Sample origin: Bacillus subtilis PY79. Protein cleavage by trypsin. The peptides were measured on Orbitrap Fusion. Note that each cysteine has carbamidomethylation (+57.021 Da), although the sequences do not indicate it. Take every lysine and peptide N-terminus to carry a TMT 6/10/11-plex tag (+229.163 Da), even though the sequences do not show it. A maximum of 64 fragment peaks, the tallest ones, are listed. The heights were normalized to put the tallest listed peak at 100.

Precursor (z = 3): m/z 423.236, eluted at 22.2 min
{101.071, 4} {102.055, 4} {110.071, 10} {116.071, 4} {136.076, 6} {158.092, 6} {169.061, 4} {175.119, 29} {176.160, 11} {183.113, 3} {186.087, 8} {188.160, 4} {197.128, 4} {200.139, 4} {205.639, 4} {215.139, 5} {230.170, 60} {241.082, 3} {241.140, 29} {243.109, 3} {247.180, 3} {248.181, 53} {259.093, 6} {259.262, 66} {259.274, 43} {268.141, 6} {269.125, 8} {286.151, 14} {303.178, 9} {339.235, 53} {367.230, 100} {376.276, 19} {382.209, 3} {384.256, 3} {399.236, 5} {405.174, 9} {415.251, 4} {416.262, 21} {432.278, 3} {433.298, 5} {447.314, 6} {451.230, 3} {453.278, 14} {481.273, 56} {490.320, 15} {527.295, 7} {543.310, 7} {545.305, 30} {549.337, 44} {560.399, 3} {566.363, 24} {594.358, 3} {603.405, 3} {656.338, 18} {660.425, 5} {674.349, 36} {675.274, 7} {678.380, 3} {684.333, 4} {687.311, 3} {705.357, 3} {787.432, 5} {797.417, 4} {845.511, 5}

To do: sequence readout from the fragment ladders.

Precursor m/z 423.236, charge 3+, neutral mass 1266.686 Da.

y ladder as read from the C-terminus, with water plus a proton (19.018) as the base:
y1 175.119: +156.101 = R
y2 303.178: +128.059 = Q
y3 416.262: +113.084 = L/I
y4 545.305: +129.043 = E
y5 674.349: +129.044 = E
y6 787.432: +113.083 = L/I
Mass difference, last y ion to MH+: 480.26 = a gap consistent with H + N, after taking off the terminal +229.16

The b-ion series, read from the N-terminus, with a start of 1.007 (one proton):
b1 367.230: +366.223 = H with the terminal +229.16
b2 481.273: +114.043 = N
b3 594.358: +113.085 = L/I

Spectrum assigned to HNIEELQR (calc. 1266.688 Da). The mass differences alone cannot distinguish L from I.

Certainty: 99%
Interpreted peaks:
  175.119 y(1) +R
  303.178 y(2) +Q
  416.262 y(3) +L
  545.305 y(4) +E
  674.349 y(5) +E
  787.432 y(6) +I
  367.230 b(1) +H
  481.273 b(2) +N
  241.140 b(2)^2+
  594.358 b(3) +I
  158.092 y(1)-NH3
  286.151 y(2)-NH3
  399.236 y(3)-NH3
  527.295 y(4)-H2O
  656.338 y(5)-H2O
  339.235 a(1)
  453.278 a(2)
  566.363 a(3)
  241.082 int(EE-H2O)
  259.093 int(EE)
  101.071 imm(Q)
  102.055 imm(E)
  110.071 imm(H)
  230.170 tag ion